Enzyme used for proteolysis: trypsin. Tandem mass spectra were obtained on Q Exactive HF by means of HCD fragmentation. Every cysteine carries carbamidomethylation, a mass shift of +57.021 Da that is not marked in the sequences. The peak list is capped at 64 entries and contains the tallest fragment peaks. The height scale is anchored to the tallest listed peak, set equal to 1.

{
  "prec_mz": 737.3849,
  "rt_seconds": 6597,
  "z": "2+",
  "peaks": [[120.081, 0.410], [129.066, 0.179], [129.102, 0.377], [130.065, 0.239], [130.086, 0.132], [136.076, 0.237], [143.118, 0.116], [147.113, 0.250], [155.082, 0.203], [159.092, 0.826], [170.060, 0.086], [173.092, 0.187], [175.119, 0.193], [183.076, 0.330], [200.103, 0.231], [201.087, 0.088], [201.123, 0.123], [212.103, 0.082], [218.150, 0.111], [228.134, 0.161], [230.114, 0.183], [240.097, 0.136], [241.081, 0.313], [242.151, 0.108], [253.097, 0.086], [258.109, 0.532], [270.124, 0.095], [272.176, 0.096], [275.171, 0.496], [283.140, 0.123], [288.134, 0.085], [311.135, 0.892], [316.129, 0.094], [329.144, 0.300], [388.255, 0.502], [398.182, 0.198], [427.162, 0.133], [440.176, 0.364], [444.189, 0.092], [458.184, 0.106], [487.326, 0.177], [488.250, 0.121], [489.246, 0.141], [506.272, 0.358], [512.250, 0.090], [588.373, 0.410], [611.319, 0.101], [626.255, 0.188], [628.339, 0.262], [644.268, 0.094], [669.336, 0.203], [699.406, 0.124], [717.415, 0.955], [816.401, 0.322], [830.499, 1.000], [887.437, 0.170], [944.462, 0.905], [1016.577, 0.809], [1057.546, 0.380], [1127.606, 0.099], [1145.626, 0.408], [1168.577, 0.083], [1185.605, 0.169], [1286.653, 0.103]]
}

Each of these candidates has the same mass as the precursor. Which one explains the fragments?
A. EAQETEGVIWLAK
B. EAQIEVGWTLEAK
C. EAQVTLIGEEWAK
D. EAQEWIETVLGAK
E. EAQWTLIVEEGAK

D fits best. b and y ions matched in the spectrum: 7 for A, 5 for B, 5 for C, 14 for D and 6 for E.

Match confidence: 0.99
Peak labels: 129.066 is int GA, 129.102 is y_1-H2O, 130.086 is y_1-NH3, 147.113 is y_1, 159.092 is imm W, 173.092 is a_2, 183.076 is b_2-H2O, 200.103 is int AQ, 201.087 is b_2, 201.123 is y_2-NH3, 218.150 is y_2, 230.114 is int QE-CO, 240.097 is int QE-H2O, 242.151 is int LGA, 258.109 is int QE, 275.171 is y_3, 311.135 is b_3-H2O, 316.129 is int EW, 329.144 is b_3, 388.255 is y_4, 440.176 is b_4-H2O, 444.189 is int QEW, 458.184 is b_4, 487.326 is y_5, 588.373 is y_6, 626.255 is b_5-H2O, 628.339 is y_11-H2O²⁺, 644.268 is b_5, 699.406 is y_7-H2O, 717.415 is y_7, 830.499 is y_8, 1016.577 is y_9, 1127.606 is y_10-H2O, 1145.626 is y_10
Likely also present: WTQLGAFYPFSR/2 at m/z 736.87, with 175.119 is y_1, 288.134 is b_2, 506.272 is y_4, 669.336 is y_5, 816.401 is y_6, 887.437 is y_7, 944.462 is y_8, 1057.546 is y_9, 1185.605 is y_10, 1286.653 is y_11